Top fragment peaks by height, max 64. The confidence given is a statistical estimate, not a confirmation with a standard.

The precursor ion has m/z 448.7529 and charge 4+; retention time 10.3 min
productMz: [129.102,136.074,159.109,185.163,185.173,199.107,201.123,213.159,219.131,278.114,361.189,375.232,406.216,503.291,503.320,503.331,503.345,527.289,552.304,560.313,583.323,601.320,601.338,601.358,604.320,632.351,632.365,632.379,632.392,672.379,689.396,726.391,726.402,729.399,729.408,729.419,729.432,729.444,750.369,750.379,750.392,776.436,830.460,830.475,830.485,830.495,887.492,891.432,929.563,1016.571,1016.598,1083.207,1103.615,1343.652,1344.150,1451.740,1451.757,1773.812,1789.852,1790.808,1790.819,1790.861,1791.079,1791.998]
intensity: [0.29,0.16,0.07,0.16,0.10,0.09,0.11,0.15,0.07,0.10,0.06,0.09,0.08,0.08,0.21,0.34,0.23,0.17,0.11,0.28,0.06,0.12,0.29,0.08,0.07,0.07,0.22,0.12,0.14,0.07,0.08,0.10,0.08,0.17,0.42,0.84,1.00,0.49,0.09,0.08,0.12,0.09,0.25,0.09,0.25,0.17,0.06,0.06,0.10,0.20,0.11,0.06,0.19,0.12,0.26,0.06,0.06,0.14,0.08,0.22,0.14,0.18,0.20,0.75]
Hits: {"IVKYNASSVTPESLRK": "99%"}
Backbone bonds with an ion: 10 of 15
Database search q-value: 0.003
From protein: Copper-transporting ATPase 1 (ATP7A, Q04656)
Residues: 318-333
Species: Homo sapiens
Neutral mass: 1790.982 Da
Order not shown by the fragments: Y4-A6, S13-K16
Marked peaks: 729.42 (y6) | 1792.00 (parent) | 503.33 (y4) | 129.10 (y1-H2O) | 601.34 (b5-NH3) | 560.31 (y15+++) | 1016.57 (y9) | 1103.62 (y10) | 527.29 (y14+++) | 136.07 (immonium Y) | 185.16 (a2) | 213.16 (b2) | 632.38 (y5) | 552.30 (y10++) | 726.39 (y13++) | 929.56 (y8) | 776.44 (b7) | 830.48 (y7) | 406.22 (int KYN) | 689.40 (b6) | 672.38 (b6-NH3) | 583.32 (int PESLR) | 1451.76 (y13)

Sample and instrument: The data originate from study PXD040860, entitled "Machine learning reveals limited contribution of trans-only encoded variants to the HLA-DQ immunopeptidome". Source organism: Homo sapiens. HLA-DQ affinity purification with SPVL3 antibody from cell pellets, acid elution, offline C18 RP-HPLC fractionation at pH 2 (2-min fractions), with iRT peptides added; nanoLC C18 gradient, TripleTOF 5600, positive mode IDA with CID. Experimental condition: run type: fraction series; strain: IHW09060; material: HLA-homozygous B lymphoblastoid cells; medium: RPMI with 15% fetal bovine serum and sodium pyruvate; extract: HLA-DQ-bound peptides (SPVL3 antibody affinity eluate); fraction: RP-HPLC fraction 18. Prep note: protease digestion skipped. Spectra were acquired on TripleTOF 5600.